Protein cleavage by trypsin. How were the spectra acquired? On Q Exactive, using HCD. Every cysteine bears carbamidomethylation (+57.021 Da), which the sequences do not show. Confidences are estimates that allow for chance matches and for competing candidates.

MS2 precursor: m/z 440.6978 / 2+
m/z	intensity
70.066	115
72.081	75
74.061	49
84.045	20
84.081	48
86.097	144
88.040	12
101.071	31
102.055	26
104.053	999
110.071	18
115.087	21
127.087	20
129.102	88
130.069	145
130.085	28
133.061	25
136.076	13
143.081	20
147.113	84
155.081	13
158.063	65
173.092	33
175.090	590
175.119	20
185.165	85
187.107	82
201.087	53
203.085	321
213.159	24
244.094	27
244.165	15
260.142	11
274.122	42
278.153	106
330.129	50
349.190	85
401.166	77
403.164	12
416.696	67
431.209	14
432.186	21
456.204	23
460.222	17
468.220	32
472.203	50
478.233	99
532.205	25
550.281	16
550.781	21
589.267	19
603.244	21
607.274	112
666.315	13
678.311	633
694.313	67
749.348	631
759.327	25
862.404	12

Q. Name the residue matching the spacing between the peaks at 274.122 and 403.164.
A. That is a gap of 129.042, so it matches glutamate (E) (residue mass 129.043).

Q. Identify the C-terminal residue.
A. Lysine [K].

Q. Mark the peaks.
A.
- 147.113: y1
- 278.153: y2
- 349.190: y3
- 478.233: y4
- 607.274: y5
- 678.311: y6
- 749.348: y7
- 203.085: b2
- 274.122: b3
- 403.164: b4
- 532.205: b5
- 603.244: b6
- 129.102: y1-18
- 130.085: y1-17
- 260.142: y2-18
- 460.222: y4-18
- 589.267: y5-18
- 175.090: a2
- 432.186: parent-17(2+)
- 115.087: int(AA-28)
- 143.081: int(AA)
- 173.092: int(AE-28)
- 201.087: int(AE)
- 330.129: int(AEE)
- 401.166: int(AAEE)
- 84.045: imm(E-18)
- 84.081: imm(K-17)
- 102.055: imm(E)
- 104.053: imm(M)

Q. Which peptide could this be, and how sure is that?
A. MAAEEAMK
Probability correct: 99%